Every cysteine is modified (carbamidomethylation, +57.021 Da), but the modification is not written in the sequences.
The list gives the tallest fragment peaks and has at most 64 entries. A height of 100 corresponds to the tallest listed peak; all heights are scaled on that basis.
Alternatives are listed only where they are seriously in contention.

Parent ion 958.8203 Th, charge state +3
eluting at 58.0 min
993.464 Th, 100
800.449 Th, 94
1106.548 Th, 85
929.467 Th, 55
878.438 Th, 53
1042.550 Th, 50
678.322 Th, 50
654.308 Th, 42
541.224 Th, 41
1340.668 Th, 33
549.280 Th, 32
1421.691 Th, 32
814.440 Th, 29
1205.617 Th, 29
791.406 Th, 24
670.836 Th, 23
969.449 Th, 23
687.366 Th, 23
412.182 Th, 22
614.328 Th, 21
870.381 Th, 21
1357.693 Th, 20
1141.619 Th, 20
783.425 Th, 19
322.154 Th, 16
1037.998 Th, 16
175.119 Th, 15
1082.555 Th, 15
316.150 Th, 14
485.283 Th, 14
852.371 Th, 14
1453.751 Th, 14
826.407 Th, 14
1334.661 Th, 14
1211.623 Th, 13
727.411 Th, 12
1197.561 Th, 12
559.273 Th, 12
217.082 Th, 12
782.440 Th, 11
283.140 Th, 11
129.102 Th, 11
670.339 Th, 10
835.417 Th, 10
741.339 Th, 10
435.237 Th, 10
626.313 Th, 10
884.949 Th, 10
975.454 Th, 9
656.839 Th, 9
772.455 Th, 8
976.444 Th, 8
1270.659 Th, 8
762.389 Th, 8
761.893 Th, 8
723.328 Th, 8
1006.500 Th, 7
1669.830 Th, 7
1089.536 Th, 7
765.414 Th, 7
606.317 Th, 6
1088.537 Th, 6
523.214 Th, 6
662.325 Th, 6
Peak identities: [(175.119, "y_1 +R"), (322.154, "y_2 +M(+15.99)"), (435.237, "y_3 +L"), (549.280, "y_4 +N"), (678.322, "y_5 +E"), (791.406, "y_6 +L"), (878.438, "y_7 +S"), (993.464, "y_8 +D"), (1106.548, "y_9 +L"), (1205.617, "y_10 +V"), (1334.661, "y_11 +E"), (1421.691, "y_12 +S"), (1037.998, "y_19^2+"), (687.366, "b_6"), (800.449, "b_7 +I"), (1211.623, "b_12"), (606.317, "b_12^2+"), (1340.668, "b_13 +E"), (670.836, "b_13^2+"), (1453.751, "b_14 +I"), (1669.830, "b_16 +SE"), (835.417, "b_16^2+"), (884.949, "b_17^2+ +V"), (485.283, "y_4-CH4SO"), (614.328, "y_5-CH4SO"), (727.411, "y_6-CH4SO"), (814.440, "y_7-CH4SO"), (929.467, "y_8-CH4SO"), (975.454, "y_8-H2O"), (976.444, "y_8-NH3"), (1042.550, "y_9-CH4SO"), (1088.537, "y_9-H2O"), (1141.619, "y_10-CH4SO"), (1270.659, "y_11-CH4SO"), (1357.693, "y_12-CH4SO"), (670.339, "b_6-NH3"), (782.440, "b_7-H2O"), (783.425, "b_7-NH3"), (662.325, "b_13-NH3^2+"), (761.893, "b_15-H2O^2+"), (826.407, "b_16-H2O^2+"), (772.455, "a_7"), (217.082, "int SE"), (283.140, "int PGGA"), (316.150, "int SEV"), (412.182, "int PGGAE"), (541.224, "int PGGAEE"), (762.389, "b_15-H2O^2+ iso1"), (1089.536, "y_9-H2O iso1")]
Shortlist:
- LKTTENIPGGAEEISEVLDSLENLM(+15.99)R (confidence 99%)
PTMs: oxidation on M25
Chemical formula: C121H204N32O46S
Calculated mass: 2873.4328 Da
Intensity explained: 85%
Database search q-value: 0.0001
Organism: Homo sapiens
Order taken from the database: L1-N6, P8-E12

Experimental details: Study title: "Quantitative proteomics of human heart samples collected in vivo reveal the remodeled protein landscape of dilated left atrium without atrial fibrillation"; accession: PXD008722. Origin (species): Homo sapiens. Recorded for this sample: material: right atrium biopsy; clinical group: mitral valve regurgitation; fraction: 3. The enzyme used for digestion was trypsin. Setup: Q Exactive, HCD.